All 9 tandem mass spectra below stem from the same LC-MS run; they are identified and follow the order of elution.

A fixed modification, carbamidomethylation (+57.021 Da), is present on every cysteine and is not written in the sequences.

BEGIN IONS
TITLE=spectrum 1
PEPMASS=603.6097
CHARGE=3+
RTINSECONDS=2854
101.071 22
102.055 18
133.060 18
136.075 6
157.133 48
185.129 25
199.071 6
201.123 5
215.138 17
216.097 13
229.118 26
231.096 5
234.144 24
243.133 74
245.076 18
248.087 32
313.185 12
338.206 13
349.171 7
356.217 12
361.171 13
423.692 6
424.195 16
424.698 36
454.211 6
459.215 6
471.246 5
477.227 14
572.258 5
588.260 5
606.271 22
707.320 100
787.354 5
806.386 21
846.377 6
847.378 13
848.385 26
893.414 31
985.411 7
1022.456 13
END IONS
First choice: ALQSGN(deam)SQESVTEQDSK (confidence 0.85) or ALQSGNSQ(deam)ESVTEQDSK (confidence 0.10)
Localization is not certain.
Mass error: +0.0 ppm
Peak labels (first sequence): 101.071 Q immonium | 102.055 E immonium | 157.133 a2 | 185.129 b2 | 201.123 int(VT) | 216.097 int(QS) | 231.096 int(TE) | 234.144 y2 | 313.185 b3 | 349.171 y3 | 459.215 y4-H2O | 477.227 y4 | 572.258 b6 | 588.260 y5-H2O | 606.271 y5 | 707.320 y6 | 787.354 b8 | 806.386 y7 | 893.414 y8 | 985.411 b10-H2O | 1022.456 y9

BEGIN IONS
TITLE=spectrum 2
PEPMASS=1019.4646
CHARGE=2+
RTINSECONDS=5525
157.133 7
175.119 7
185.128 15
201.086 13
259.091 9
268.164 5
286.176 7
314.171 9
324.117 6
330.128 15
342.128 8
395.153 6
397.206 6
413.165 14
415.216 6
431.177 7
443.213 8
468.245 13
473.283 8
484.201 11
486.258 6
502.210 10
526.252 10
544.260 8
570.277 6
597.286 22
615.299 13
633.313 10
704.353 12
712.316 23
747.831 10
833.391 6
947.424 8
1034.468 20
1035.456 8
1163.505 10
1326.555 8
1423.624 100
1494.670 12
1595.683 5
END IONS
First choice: LAEETAPYESNEACGQLR (confidence 0.99)
Mass error: +1.8 ppm
Peak labels: 157.133 a2 | 175.119 y1 | 185.128 b2 | 201.086 int(AE) | 259.091 int(EE) | 286.176 a3 | 314.171 b3 | 330.128 int(AEE) | 415.216 a4 | 431.177 int(AEET) | 443.213 b4 | 473.283 y4 | 526.252 b5-H2O | 544.260 b5 | 597.286 b6-H2O | 615.299 b6 | 633.313 y5 | 704.353 y6 | 712.316 y12^2 | 747.831 y13^2 | 833.391 y7 | 1034.468 y9 | 1163.505 y10 | 1423.624 y12 | 1494.670 y13

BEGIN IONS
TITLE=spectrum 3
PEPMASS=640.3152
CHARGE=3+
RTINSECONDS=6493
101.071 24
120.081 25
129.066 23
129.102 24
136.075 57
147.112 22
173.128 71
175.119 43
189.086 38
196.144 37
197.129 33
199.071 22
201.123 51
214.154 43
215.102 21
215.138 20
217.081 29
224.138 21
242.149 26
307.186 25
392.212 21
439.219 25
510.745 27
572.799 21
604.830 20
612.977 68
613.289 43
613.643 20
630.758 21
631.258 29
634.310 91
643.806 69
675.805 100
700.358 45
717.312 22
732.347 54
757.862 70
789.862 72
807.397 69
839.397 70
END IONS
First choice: QLVDISQDNALRDEM(ox)R (confidence 0.90)
Mass error: +1.2 ppm
Peak labels: 101.071 a1 | 175.119 y1 | 214.154 a2 | 224.138 b2-H2O | 242.149 b2 | 439.219 b4-NH3 | 510.745 y8^2 | 634.310 precursor-H2O^3 | 643.806 y11-CH4SO^2 | 675.805 y11^2 | 732.347 y12^2 | 757.862 y13-CH4SO^2 | 789.862 y13^2 | 807.397 y14-CH4SO^2 | 839.397 y14^2

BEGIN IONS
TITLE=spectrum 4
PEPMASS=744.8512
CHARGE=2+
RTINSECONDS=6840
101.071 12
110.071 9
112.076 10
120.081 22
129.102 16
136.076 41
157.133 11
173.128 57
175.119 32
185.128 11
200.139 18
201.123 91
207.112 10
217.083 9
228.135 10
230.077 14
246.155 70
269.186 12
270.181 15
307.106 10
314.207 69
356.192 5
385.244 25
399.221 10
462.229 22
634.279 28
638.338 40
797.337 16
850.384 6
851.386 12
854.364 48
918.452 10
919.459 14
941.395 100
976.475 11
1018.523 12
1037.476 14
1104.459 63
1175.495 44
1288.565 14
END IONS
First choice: SLLAYSGYGDTDAR (confidence 0.99)
Mass error: -0.9 ppm
Peak labels: 136.076 Y immonium | 157.133 int(LA-CO) | 173.128 a2 | 175.119 y1 | 185.128 int(LA) | 201.123 b2 | 217.083 int(DT) | 246.155 y2 | 314.207 b3 | 385.244 b4 | 462.229 y4 | 634.279 y6 | 797.337 y7 | 854.364 y8 | 941.395 y9 | 1104.459 y10 | 1175.495 y11

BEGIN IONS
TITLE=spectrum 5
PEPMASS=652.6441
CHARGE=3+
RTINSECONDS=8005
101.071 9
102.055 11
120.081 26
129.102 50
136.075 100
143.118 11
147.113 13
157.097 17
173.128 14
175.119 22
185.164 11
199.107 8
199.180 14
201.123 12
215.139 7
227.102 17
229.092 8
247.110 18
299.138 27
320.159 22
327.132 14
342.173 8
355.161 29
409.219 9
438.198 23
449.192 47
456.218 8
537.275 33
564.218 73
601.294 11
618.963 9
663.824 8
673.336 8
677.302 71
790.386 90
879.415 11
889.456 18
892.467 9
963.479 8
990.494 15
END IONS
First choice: GVYYEPEQTVLIDNCR (confidence 0.99)
Mass error: +0.5 ppm
Peak labels: 101.071 Q immonium | 102.055 E immonium | 129.102 a2 | 136.075 Y immonium | 157.097 b2 | 173.128 int(TV-CO) | 175.119 y1 | 199.107 int(EP-CO) | 201.123 int(TV) | 227.102 int(EP) | 299.138 int(YY-CO) | 320.159 b3 | 327.132 int(YY) | 355.161 int(PEQ) | 449.192 y3 | 564.218 y4 | 663.824 y11-H2O^2 | 677.302 y5 | 790.386 y6 | 889.456 y7 | 990.494 y8

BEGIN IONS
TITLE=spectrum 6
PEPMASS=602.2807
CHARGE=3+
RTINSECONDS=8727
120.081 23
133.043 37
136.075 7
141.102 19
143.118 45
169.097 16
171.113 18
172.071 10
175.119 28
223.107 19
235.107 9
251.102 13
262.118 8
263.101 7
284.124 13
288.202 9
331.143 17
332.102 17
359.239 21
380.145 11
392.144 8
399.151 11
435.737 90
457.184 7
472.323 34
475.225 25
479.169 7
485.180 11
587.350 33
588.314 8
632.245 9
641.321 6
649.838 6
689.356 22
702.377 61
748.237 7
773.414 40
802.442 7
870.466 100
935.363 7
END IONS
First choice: GLCGNFNGDPADDLALR (confidence 0.99)
Mass error: -0.4 ppm
Peak labels: 120.081 F immonium | 133.043 C(cam) immonium | 141.102 int(PA-CO) | 143.118 a2 | 169.097 int(PA) | 171.113 b2 | 172.071 int(GN) | 175.119 y1 | 262.118 int(NF) | 284.124 int(DPA) | 288.202 y2 | 331.143 b3 | 332.102 int(CGN) | 359.239 y3 | 399.151 int(DPAD) | 435.737 y8^2 | 472.323 y4 | 479.169 int(CGNF) | 485.180 b5-NH3 | 587.350 y5 | 632.245 b6-NH3 | 702.377 y6 | 773.414 y7 | 870.466 y8 | 935.363 b9

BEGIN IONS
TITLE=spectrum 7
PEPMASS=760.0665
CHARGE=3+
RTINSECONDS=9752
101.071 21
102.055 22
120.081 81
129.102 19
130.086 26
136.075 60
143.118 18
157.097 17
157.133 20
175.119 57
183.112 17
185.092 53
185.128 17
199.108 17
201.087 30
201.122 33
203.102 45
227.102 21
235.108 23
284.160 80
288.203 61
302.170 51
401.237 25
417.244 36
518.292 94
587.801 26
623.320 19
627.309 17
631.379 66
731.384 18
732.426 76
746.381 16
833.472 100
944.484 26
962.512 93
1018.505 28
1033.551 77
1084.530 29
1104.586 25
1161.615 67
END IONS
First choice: TTVVTTQSAEVGAAETTLTELR (confidence 0.99)
Mass error: +3.4 ppm
Peak labels: 101.071 Q immonium | 102.055 E immonium | 129.102 int(VG-CO) | 157.097 int(VG) | 175.119 y1 | 183.112 int(TV-H2O) | 185.092 b2-H2O | 201.087 int(AE) | 201.122 int(TV) | 203.102 b2 | 284.160 b3-H2O | 288.203 y2 | 302.170 b3 | 401.237 b4 | 417.244 y3 | 518.292 y4 | 631.379 y5 | 732.426 y6 | 833.472 y7 | 962.512 y8 | 1018.505 b10 | 1033.551 y9 | 1104.586 y10 | 1161.615 y11

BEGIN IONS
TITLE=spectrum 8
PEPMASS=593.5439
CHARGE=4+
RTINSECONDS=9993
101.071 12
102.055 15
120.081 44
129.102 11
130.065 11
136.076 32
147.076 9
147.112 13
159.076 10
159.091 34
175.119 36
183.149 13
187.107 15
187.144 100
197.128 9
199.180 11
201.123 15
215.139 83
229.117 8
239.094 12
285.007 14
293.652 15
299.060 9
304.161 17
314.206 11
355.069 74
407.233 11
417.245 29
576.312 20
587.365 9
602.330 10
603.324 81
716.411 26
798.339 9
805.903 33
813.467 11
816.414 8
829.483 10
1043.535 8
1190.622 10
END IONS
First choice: TLVSSSADPEGHFETPIWIER (confidence 0.99)
Mass error: -1.1 ppm
Peak labels: 102.055 E immonium | 120.081 F immonium | 159.076 int(SA) | 159.091 W immonium | 175.119 y1 | 187.107 int(VS) | 187.144 a2 | 197.128 b2-H2O | 215.139 b2 | 293.652 y4-NH3^2 | 304.161 y2 | 314.206 b3 | 407.233 y6^2 | 417.245 y3 | 603.324 y4 | 716.411 y5 | 805.903 y13^2 | 813.467 y6 | 1190.622 y9

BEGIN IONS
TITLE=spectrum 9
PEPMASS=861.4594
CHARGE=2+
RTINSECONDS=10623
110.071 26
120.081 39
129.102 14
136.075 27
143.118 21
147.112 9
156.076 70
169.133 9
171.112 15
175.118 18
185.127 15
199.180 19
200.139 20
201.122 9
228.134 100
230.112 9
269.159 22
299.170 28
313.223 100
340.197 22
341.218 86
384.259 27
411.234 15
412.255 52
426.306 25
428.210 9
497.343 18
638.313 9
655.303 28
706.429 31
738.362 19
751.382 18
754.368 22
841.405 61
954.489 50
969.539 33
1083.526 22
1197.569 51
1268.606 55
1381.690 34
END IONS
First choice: IGGILANELSVDEAALH (confidence 0.99)
Mass error: +2.7 ppm
Peak labels: 110.071 H immonium | 143.118 a2 | 156.076 y1 | 171.112 b2 | 185.127 int(LA) | 200.139 a3 | 201.122 int(LS) | 228.134 b3 | 269.159 y2 | 299.170 int(LAN) | 313.223 a4 | 340.197 y3 | 341.218 b4 | 411.234 y4 | 412.255 int(ILAN) | 428.210 int(LANE) | 655.303 y6 | 754.368 y7 | 841.405 y8 | 954.489 y9 | 1083.526 y10 | 1197.569 y11 | 1268.606 y12 | 1381.690 y13

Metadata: The sample was obtained from Homo sapiens. Fragmentation method: HCD.